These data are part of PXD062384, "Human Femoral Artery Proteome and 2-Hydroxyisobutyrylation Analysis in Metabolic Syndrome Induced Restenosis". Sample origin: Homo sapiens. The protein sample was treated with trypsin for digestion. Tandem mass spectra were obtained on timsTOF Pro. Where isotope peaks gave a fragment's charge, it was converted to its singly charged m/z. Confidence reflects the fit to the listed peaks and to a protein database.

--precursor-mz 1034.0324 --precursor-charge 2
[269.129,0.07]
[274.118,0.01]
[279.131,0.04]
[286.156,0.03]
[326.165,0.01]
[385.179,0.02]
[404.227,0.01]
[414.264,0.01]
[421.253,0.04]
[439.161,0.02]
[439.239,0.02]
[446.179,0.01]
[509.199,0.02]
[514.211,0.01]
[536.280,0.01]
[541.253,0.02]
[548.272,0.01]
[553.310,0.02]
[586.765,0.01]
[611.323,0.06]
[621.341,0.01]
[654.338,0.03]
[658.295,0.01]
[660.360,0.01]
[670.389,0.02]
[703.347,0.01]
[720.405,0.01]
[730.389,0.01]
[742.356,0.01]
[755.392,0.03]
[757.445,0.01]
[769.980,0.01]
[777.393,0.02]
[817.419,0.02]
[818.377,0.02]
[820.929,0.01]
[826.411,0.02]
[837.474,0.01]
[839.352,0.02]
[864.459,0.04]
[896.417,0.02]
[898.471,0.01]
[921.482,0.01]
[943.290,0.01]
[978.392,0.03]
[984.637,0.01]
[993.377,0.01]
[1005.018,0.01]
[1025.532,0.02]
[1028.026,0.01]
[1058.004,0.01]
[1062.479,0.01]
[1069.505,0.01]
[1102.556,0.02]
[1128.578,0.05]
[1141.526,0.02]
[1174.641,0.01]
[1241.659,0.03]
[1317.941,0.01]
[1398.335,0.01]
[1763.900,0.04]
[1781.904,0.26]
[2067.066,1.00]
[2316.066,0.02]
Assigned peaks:
* 421.25 = y3 +FVR
* 536.28 = y4 +D
* 720.41 = y6 +AL
* 864.46 = y8 +GS
* 1128.58 = y10 +YT
* 1241.66 = y11 +L
* 621.34 = y11(2+)
* 1781.90 = y17
* 286.16 = b2 +(+26)-MK
* 611.32 = b5 +PLD
* 826.41 = b8 +GSA
* 1102.56 = b10 +LY
* 404.23 = y3-NH3
* 777.39 = y15-H2O(2+)
* 1763.90 = y17-H2O
* 269.13 = b2-NH3
* 921.48 = b9-H2O
* 1025.53 = precursor-NH3(2+)
* 2067.07 = precursor
Candidate sequences:
- (+26)-MKPLDGSALYTGSALDFVR - 0.80
Precursor neutral mass: 2066.050 Da